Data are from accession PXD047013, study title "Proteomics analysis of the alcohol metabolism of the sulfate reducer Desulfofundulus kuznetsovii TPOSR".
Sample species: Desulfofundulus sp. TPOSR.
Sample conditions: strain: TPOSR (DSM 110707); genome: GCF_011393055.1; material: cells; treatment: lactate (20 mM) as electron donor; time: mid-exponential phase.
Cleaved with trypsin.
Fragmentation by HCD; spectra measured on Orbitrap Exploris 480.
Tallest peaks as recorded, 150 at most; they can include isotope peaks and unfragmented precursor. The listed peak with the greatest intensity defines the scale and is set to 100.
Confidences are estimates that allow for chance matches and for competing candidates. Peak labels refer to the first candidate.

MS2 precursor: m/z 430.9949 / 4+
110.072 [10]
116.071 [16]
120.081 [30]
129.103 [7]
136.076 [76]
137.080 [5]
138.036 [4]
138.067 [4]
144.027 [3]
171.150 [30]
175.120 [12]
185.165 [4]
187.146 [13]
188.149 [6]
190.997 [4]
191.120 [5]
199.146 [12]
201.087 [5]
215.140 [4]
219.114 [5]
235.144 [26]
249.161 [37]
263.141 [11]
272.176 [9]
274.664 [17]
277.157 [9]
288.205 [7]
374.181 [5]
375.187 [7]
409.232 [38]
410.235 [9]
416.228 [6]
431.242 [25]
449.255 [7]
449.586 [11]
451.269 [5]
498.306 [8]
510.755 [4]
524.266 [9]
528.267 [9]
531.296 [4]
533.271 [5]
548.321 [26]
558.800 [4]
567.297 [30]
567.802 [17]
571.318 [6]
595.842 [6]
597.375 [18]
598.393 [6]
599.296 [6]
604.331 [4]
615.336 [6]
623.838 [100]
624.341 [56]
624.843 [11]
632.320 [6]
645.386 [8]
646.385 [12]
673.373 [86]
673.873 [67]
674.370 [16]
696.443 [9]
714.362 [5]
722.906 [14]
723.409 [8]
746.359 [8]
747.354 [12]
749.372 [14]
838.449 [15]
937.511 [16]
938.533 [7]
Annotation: 110.072: immonium H | 136.076: immonium Y | 137.080: immonium Y iso1 | 171.150: int VV-CO | 175.120: y1 | 199.146: int VV | 235.144: int YV-CO | 249.161: a2 | 263.141: int YV | 272.176: y2 | 277.157: b2 | 375.187: y6^2+ | 409.232: y3 | 410.235: y3 iso1 | 416.228: y10^3+ | 449.255: y11^3+ | 449.586: y11^3+ iso1 | 498.306: int ILRD | 510.755: y8^2+ | 524.266: y4 | 567.297: y9^2+ | 567.802: y9^2+ iso1 | 623.838: y10^2+ | 624.341: y10^2+ iso1 | 624.843: y10^2+ iso2 | 673.373: y11^2+ | 673.873: y11^2+ iso1 | 674.370: y11^2+ iso2 | 722.906: y12^2+ | 723.409: y12^2+ iso1 | 749.372: y6
Leading candidate: LYVVILRDPQDHPR
Assignment confidence: 99%
Could also be: none
Formula: C78H125N23O21; Matched intensity: 67%; Bonds covered: 10 of 13; Order taken from the database: L1-Y2, R7-D8, P9-Q10